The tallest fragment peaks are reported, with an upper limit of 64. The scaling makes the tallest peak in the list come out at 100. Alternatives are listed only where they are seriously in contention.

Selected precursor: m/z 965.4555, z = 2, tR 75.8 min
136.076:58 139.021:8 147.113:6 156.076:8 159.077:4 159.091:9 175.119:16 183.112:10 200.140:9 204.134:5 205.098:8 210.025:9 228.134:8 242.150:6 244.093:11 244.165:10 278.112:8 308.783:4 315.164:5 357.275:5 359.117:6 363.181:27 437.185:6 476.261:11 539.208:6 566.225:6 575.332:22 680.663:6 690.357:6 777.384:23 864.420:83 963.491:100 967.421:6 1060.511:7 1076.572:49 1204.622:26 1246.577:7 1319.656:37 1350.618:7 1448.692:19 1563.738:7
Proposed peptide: FGYNEDQIVSSDVIGMR
ID confidence: 0.99
Calculated mass: 1928.8938 Da
Mass error: +1.4 ppm
Intensity explained: 78%
Cleavages seen: 13 of 16
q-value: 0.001
Precursor neutral mass: 1928.896 Da
Peptide ends: one end was not made by the enzyme
Assigned peaks: y1 175.119 | y3 363.181 | y4 476.261 | y5 575.332 | y6 690.357 | y7 777.384 | y8 864.420 | y9 963.491 | y10 1076.572 | y11 1204.622 | y12 1319.656 | y13 1448.692 | b2 205.098 | b8 967.421 | internal QI 242.150 | internal NE 244.093 | internal YN 278.112 | internal NED 359.117 | Y immonium 136.076

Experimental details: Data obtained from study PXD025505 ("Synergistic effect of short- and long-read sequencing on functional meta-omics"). The sample: organism: human gut metagenome; material: feces; clinical group: healthy; extract: protein fraction from sequential DNA/RNA/protein extraction, in-gel tryptic digest. Proteins were cut into peptides with trypsin. The measurements were made on Q Exactive HF.